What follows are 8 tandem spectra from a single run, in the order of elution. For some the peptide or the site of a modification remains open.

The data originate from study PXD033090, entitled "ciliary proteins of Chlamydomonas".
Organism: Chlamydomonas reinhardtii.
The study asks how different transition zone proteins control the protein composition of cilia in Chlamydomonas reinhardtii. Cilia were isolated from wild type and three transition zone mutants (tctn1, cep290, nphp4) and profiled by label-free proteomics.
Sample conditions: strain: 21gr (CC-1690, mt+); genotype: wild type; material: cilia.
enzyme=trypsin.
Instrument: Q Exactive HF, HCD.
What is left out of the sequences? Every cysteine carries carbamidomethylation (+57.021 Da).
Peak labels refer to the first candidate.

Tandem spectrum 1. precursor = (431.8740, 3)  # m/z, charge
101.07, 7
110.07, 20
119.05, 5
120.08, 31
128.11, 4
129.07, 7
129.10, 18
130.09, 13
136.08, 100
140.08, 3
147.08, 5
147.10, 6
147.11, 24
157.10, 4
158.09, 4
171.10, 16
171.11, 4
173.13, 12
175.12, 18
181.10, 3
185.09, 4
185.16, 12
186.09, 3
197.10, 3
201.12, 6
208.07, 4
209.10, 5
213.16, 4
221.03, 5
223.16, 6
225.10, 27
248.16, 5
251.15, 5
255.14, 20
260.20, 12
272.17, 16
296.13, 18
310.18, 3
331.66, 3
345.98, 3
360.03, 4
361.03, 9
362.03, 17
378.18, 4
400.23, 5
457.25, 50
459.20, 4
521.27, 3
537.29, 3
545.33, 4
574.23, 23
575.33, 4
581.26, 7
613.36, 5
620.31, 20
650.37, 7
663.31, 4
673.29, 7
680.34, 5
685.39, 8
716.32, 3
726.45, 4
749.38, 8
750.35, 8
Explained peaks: immonium Q (101.07), immonium H (110.07), immonium Y (136.08), y1-NH3 (158.09), y1 (175.12), internal-GQ (186.09), a2 (197.10), internal-HA (209.10), b2 (225.10), y2-NH3 (255.14), y2 (272.17), b3 (296.13), y3 (400.23), y4 (457.25), b4 (459.20), b5 (574.23), y5 (620.31), b6 (673.29)
Leading candidate: SHAYDVYGQPR as its M+1 isotope
Reliability: 99%

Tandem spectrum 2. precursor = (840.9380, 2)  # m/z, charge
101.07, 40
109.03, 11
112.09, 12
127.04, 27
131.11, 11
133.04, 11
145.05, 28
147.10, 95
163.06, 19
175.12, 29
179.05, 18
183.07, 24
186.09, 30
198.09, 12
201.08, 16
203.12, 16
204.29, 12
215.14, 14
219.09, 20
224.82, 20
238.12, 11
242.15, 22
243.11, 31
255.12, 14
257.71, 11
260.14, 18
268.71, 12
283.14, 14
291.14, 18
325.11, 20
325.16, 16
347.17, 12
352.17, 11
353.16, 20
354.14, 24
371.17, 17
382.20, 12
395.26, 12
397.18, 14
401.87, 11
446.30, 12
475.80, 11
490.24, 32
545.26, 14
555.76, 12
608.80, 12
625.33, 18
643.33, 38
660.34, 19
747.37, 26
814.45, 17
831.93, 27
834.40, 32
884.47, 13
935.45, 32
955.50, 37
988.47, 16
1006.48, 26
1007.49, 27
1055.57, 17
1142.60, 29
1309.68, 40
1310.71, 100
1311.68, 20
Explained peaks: a1 (101.07), immonium R-NH3 (112.09), y1 (175.12), b2 (186.09), internal-VAA (242.15), b3 (243.11), internal-GQP (283.14), b4-H2O (353.16), b4-NH3 (354.14), b4 (371.17), internal-VGPQ (382.20), y5 (643.33), prec-NH3++ (831.93), y8 (884.47), y9 (955.50), y13 (1309.68)
Leading candidate: QGGQPASVAAAVGPQWR as its M+1 isotope
Reliability: 85%
Could also be: another sequence or form [15%]

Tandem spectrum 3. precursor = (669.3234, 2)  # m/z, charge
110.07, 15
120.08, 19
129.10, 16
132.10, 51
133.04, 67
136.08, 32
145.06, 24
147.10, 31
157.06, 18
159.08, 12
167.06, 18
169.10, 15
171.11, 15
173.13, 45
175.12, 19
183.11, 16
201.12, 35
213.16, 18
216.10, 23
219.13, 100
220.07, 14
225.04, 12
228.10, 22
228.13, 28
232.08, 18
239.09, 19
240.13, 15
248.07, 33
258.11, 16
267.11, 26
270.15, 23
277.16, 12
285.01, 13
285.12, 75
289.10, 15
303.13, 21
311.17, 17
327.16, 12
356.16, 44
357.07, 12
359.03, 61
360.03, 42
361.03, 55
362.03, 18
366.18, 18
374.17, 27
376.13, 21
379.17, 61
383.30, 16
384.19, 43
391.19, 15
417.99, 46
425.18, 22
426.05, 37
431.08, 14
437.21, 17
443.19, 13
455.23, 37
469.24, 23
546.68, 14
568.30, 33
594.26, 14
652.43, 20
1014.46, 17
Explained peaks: y1 (132.10), immonium C(cam) (133.04), b2 (145.06), y2-H2O (201.12), internal-ASG (216.10), y2 (219.13), b4-H2O (285.12), internal-GAC (289.10), b4 (303.13), internal-SGAC (376.13), y3 (379.17), b5-H2O (384.19), b6-H2O (455.23), b7-H2O (568.30), y6 (594.26)
Leading candidate: GSGTVALSASGACSL
Reliability: 90%
Precursor error: +2.2 ppm

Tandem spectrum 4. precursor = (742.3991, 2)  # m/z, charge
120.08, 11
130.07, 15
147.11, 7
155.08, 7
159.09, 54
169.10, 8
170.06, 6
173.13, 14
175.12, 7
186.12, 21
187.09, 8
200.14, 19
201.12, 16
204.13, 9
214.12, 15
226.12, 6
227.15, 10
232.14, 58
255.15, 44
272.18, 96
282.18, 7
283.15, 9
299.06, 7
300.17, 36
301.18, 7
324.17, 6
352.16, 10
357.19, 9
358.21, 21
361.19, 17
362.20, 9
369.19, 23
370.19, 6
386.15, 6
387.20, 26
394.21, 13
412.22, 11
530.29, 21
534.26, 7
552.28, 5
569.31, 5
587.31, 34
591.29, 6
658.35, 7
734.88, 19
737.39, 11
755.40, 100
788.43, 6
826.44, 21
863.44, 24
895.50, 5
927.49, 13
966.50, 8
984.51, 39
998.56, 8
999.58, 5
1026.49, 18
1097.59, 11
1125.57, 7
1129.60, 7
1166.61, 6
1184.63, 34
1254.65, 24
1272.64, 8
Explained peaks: y1 (147.11), internal-GP (155.08), immonium W (159.09), internal-AP (169.10), internal-LS-CO (173.13), y2-H2O (186.12), internal-LS (201.12), y2 (204.13), internal-PAG (226.12), a2 (272.18), b2 (300.17), y4 (362.20), b3-H2O (369.19), b3 (387.20), internal-PAGPA (394.21), y6 (530.29), y7-H2O (569.31), y7 (587.31), b6 (658.35), y9-H2O (737.39), y9 (755.40), b8 (826.44), y11 (927.49), y12-H2O (966.50), y12 (984.51), y13 (1097.59), y14-H2O (1166.61), y14 (1184.63)
Leading candidate: WLSLGTAPAGPAGTGK
Reliability: 99%
Precursor error: +0.4 ppm

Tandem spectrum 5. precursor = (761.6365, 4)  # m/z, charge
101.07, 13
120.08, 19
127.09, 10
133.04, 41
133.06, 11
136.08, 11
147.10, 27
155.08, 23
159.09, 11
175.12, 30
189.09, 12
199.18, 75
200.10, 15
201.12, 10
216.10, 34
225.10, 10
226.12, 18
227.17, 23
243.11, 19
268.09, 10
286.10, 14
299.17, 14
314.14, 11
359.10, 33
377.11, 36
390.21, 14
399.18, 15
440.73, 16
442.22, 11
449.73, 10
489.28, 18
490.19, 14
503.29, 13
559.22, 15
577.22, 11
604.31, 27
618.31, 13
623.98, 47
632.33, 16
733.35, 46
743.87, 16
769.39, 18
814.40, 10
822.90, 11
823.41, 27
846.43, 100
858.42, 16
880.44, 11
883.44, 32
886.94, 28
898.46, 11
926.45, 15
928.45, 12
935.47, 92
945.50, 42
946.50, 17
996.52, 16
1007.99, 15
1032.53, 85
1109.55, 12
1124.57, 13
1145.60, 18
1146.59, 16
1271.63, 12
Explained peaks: immonium Q (101.07), immonium F (120.08), y1 (175.12), a2 (199.18), internal-PGA (226.12), b2 (227.17), internal-GGQ (243.11), internal-GGQA (314.14), y7++ (442.22), y4 (503.29), y17+++ (623.98), y5 (632.33), y12++ (743.87), y6 (769.39), y14-NH3++ (814.40), y14++ (822.90), y14++ M+1 (823.41), y15++ (858.42), y7 (883.44), y16++ (886.94), b10-H2O (898.46), y17-H2O++ (926.45), y17++ (935.47), y8 (996.52), y9 (1124.57), y10 (1271.63)
Leading candidate: LIGGQASTTSLGSPGAGTSQFQINHENTLR as its M+1 isotope
Reliability: 90%

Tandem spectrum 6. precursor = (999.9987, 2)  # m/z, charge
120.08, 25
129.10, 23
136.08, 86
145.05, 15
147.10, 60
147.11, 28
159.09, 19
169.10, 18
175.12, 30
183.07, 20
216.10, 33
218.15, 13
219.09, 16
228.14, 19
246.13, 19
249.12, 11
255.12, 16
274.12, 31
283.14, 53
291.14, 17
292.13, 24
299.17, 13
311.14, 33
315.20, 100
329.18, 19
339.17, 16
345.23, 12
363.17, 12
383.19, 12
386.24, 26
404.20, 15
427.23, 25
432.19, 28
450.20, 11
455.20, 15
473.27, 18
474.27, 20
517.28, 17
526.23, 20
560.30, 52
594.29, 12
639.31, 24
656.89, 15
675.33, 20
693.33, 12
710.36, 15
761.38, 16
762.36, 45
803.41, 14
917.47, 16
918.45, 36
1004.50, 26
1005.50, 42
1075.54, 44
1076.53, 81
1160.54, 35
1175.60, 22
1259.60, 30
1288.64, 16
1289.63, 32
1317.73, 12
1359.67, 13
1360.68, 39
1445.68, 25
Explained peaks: immonium F (120.08), y1-H2O (129.10), immonium Y (136.08), y1 (147.11), internal-AP (169.10), internal-TN (216.10), y2 (218.15), internal-NL (228.14), internal-FT (249.12), a2 (283.14), internal-NLA (299.17), b2 (311.14), y3 (315.20), internal-TNL (329.18), internal-FTN (363.17), y4 (386.24), y5 (473.27), b4 (526.23), y6 (560.30), b5 (639.31), y7 (675.33), b6-NH3 (693.33), b6 (710.36), y8 (762.36), y10 (918.45), y11 (1005.50), y12 (1076.53), y13 (1175.60), y14 (1289.63), y15 (1360.68)
Leading candidate: YFTNLANVASGVSN[+0.9840]SSAPAK
Reliability: 99%
Precursor error: +6.7 ppm

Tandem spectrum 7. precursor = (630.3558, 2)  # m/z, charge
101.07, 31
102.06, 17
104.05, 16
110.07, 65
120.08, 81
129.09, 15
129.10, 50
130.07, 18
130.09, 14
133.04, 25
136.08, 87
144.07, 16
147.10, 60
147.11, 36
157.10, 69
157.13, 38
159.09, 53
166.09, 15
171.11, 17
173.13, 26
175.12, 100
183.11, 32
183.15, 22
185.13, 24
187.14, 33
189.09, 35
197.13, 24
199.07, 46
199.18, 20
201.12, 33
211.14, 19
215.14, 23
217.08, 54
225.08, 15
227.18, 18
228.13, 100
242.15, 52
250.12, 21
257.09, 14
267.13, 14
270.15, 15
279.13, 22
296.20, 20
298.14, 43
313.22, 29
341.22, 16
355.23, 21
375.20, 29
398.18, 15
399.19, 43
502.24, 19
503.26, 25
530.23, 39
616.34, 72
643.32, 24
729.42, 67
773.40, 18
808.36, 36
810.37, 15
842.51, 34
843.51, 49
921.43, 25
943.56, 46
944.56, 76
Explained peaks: immonium Q (101.07), immonium E (102.06), y1 (175.12), a2 (189.09), b2-H2O (199.07), b2 (217.08), b3-H2O (298.14), internal-LLQ (355.23), y3 (375.20), b4-H2O (399.19), y4 (503.26), y5 (616.34), y6 (729.42), y7 (842.51), y7 M+1 (843.51), y8 (943.56), y8 M+1 (944.56)
Leading candidate: DTVTLLLQAER as its M+1 isotope
Reliability: 99%

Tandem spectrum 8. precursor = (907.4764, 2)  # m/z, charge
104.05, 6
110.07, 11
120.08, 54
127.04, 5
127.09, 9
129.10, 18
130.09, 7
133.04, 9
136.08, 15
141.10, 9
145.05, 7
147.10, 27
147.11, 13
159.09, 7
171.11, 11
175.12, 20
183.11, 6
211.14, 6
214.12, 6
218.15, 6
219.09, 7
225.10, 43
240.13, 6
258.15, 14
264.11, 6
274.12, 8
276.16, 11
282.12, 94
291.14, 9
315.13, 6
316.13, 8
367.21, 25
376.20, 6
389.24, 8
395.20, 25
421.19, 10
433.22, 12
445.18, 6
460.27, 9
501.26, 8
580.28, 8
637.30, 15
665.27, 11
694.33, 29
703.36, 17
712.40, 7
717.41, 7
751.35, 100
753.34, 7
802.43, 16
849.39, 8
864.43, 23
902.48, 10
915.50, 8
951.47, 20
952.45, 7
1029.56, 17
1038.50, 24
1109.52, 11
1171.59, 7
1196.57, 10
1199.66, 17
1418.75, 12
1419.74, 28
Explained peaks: immonium H (110.07), immonium F (120.08), y1-H2O (129.10), y1-NH3 (130.09), immonium C(cam) (133.04), y1 (147.11), b2 (225.10), b3-H2O (264.11), b3 (282.12), a4 (367.21), b4 (395.20), y3 (421.19), y7 (849.39), y12 (1418.75)
Leading candidate: SHGIPLLFVTNNVCNK as its M+1 isotope
Reliability: 75%
Could also be: another sequence or form [25%]